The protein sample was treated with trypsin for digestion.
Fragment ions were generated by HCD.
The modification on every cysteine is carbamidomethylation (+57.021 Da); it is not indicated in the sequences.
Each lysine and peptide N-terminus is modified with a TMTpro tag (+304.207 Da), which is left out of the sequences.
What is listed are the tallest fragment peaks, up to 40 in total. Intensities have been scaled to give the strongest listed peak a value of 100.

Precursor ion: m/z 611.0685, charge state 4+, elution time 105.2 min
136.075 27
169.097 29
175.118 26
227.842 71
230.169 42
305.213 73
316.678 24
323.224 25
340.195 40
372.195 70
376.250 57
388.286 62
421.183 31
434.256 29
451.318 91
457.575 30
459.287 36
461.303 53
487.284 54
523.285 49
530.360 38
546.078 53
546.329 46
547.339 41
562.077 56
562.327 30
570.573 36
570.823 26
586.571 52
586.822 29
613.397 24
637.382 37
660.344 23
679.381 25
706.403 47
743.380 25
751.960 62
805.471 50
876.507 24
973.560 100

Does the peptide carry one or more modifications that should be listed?
Yes, report oxidation on M2, phosphorylation on T4 and phosphorylation on S10.

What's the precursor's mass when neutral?
The value is 2440.245 Da, the product of (m/z − 1.00728) and 4.

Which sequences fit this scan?
AM[Oxidation]HT[Phospho]PKPAVS[Phospho]GEK (0.99)

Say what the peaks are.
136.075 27 unknown
169.097 29 int PA
175.118 26 unknown
227.842 71 unknown
230.169 42 unknown
305.213 73 cleaved tag
316.678 24 unknown
323.224 25 unknown
340.195 40 unknown
372.195 70 b4-H3PO4++
376.250 57 b1
388.286 62 unknown
421.183 31 b4++
434.256 29 unknown
451.318 91 y1
457.575 30 b6+++
459.287 36 b2-CH4SO
461.303 53 unknown
487.284 54 y7-H3PO4++
523.285 49 b2
530.360 38 int PK
546.078 53 unknown
546.329 46 unknown
547.339 41 unknown
562.077 56 unknown
562.327 30 unknown
570.573 36 unknown
570.823 26 unknown
586.571 52 precursor-H3PO4++++
586.822 29 precursor-H3PO4++++ isotope
613.397 24 unknown
637.382 37 y3
660.344 23 b3
679.381 25 unknown
706.403 47 y4-H3PO4
743.380 25 b4-H3PO4
751.960 62 y9-H3PO4++
805.471 50 y5-H3PO4
876.507 24 y6-H3PO4
973.560 100 y7-H3PO4

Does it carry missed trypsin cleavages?
Missed sites: 0.

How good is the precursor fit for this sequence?
Theoretical m/z 611.0675; mass error +1.7 ppm.